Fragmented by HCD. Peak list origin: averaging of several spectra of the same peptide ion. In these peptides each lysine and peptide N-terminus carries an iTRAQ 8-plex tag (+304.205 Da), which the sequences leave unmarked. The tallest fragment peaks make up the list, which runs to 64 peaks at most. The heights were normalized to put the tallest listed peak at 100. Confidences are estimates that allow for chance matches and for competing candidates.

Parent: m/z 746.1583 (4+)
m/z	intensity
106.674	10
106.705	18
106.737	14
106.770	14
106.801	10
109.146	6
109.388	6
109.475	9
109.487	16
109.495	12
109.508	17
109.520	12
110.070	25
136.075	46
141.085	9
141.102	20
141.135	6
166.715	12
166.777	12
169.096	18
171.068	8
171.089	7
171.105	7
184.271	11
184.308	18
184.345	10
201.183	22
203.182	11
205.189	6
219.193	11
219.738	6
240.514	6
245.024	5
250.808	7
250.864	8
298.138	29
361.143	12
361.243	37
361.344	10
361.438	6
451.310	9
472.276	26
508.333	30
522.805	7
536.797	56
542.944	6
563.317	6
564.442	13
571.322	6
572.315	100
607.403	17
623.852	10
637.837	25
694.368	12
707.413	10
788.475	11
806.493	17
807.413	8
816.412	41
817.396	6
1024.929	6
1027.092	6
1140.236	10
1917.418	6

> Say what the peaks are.
572.315 b8^2 | 536.797 b7^2 | 136.075 Y immonium | 816.412 b12^2 | 508.333 y2 | 298.138 internal PAE | 472.276 b6^2 | 637.837 b9^2 | 110.070 H immonium | 141.102 internal PA-28 | 169.096 internal PA | 607.403 y3 | 806.493 b5 | 694.368 b10^2 | 788.475 b5-18 | 707.413 b4 | 451.310 y1 | 807.413 b12-18^2 | 563.317 b8-18^2

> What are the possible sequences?
#1 TLTSVHEAMLEDVAYPAEIVGK	confident